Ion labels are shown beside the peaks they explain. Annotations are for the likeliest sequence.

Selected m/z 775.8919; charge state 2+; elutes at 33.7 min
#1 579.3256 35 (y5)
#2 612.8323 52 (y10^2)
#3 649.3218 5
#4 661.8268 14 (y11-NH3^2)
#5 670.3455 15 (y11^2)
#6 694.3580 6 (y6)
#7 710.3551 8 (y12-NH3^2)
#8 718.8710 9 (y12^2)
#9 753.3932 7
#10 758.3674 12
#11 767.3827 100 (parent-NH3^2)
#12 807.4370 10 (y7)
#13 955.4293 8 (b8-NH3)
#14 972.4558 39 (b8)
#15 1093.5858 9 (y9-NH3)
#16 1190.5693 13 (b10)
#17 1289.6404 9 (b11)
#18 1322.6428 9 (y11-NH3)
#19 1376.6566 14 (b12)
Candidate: NPDNFRLDFAVSR
How sure: 99%
Close rivals: none
Calculated monoisotopic mass: 1549.7637 Da; Precursor error: +3.5 ppm

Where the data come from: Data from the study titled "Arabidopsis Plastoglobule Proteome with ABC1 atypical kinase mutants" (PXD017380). The sample originates from Arabidopsis thaliana. Conditions of this sample: strain: Col-0; time: 2.5 weeks growth; medium: soil, 16 hour photoperiod. Peptides were produced with trypsin as the protease. Mass spectrometer used: Q Exactive.